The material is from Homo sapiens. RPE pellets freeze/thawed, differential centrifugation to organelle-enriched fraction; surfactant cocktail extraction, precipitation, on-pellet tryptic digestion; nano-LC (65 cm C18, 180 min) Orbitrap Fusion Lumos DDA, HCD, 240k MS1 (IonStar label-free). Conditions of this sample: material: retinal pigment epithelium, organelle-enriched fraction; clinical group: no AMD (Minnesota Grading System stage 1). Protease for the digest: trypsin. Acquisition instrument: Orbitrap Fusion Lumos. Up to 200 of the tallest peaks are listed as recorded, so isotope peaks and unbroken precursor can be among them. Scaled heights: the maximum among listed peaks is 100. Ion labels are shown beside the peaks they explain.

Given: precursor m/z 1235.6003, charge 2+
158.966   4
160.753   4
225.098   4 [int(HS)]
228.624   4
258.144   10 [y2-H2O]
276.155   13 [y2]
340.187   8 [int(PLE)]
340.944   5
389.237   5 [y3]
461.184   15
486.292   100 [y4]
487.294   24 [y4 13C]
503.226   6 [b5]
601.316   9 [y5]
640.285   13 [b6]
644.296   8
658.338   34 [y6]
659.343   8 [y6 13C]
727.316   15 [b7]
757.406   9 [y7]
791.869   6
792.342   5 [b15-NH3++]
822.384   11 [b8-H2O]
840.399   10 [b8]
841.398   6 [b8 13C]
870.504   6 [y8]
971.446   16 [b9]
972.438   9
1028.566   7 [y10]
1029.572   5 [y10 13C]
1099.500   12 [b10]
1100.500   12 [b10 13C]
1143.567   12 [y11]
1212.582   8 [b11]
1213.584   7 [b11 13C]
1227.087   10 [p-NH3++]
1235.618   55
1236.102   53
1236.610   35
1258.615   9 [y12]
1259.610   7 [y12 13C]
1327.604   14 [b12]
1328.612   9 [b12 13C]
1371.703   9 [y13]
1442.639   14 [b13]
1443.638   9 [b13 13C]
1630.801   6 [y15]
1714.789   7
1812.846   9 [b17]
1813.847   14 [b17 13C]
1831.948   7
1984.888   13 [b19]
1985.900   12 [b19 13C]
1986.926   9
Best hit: ALASC[Carbamidomethyl]HSLMQLDDGTLVGDPLEK [secure]
Modified residues: carbamidomethylation on C5; Formula: C104H172N28O37S2; Calculated mass: 2469.1880 Da; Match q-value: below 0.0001; Protein match: Endoplasmic reticulum transmembrane helix translocase (ATP13A1, Q9HD20); Position in protein: 570-592; Neutral mass: 2469.186 Da